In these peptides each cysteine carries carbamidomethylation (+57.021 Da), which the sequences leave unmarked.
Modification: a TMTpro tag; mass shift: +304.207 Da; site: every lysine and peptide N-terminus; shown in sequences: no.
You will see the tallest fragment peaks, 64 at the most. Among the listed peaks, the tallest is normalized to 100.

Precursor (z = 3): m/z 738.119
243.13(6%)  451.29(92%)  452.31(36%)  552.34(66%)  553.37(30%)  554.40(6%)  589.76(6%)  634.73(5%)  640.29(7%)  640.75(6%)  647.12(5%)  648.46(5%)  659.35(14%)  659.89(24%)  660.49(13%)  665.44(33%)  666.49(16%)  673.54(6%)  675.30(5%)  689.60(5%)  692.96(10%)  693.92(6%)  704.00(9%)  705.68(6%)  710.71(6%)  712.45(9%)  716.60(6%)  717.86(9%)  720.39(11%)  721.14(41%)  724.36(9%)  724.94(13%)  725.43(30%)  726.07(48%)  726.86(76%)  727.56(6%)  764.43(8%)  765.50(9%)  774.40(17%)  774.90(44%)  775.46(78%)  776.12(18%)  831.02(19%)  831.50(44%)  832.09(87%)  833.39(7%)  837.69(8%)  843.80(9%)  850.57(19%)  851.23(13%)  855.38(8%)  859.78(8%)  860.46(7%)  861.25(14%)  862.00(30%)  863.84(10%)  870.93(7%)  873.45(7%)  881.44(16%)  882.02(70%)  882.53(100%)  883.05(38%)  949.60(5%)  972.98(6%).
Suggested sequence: VFAEVVDITGIVLTK (0.99)
Mods: only the fixed ones
Share of listed intensity explained: 31%
Backbone bonds with an ion: 6 of 14
From protein: Signal recognition particle receptor FtsY (ftsY, A0A291QGP8)
Location: 367-381
Precursor neutral mass: 2211.335 Da
Order not fixed by the main ion series: V1-V5, D7-I11
Peak assignments:
243.13(6%)[?]  451.29(92%)[y1]  452.31(36%)[y1 iso1]  552.34(66%)[y2]  553.37(30%)[y2 iso1]  554.40(6%)[?]  589.76(6%)[?]  634.73(5%)[?]  640.29(7%)[?]  640.75(6%)[?]  647.12(5%)[?]  648.46(5%)[y3-NH3]  659.35(14%)[b10-H2O 2+]  659.89(24%)[?]  660.49(13%)[?]  665.44(33%)[y3]  666.49(16%)[y3 iso1]  673.54(6%)[?]  675.30(5%)[?]  689.60(5%)[?]  692.96(10%)[?]  693.92(6%)[?]  704.00(9%)[?]  705.68(6%)[?]  710.71(6%)[?]  712.45(9%)[?]  716.60(6%)[?]  717.86(9%)[?]  720.39(11%)[?]  721.14(41%)[?]  724.36(9%)[?]  724.94(13%)[b11 2+]  725.43(30%)[?]  726.07(48%)[?]  726.86(76%)[?]  727.56(6%)[?]  764.43(8%)[y4]  765.50(9%)[b12-H2O 2+]  774.40(17%)[?]  774.90(44%)[b12 2+]  775.46(78%)[?]  776.12(18%)[?]  831.02(19%)[b13 2+]  831.50(44%)[?]  832.09(87%)[?]  833.39(7%)[?]  837.69(8%)[?]  843.80(9%)[?]  850.57(19%)[b5]  851.23(13%)[?]  855.38(8%)[?]  859.78(8%)[?]  860.46(7%)[y5-NH3]  861.25(14%)[?]  862.00(30%)[?]  863.84(10%)[?]  870.93(7%)[?]  873.45(7%)[?]  881.44(16%)[b14 2+]  882.02(70%)[?]  882.53(100%)[?]  883.05(38%)[?]  949.60(5%)[b6]  972.98(6%)[?].

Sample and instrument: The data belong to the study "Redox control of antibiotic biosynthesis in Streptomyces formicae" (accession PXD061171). The sample under study is from Streptomyces formicae. Sample conditions: material: whole-cell biomass; medium: SFM agar; time: 5 days growth. The sample was digested using trypsin. Spectra were acquired by CID fragmentation; the instrument was Orbitrap Eclipse. Fragment m/z values are accurate only to about 0.5.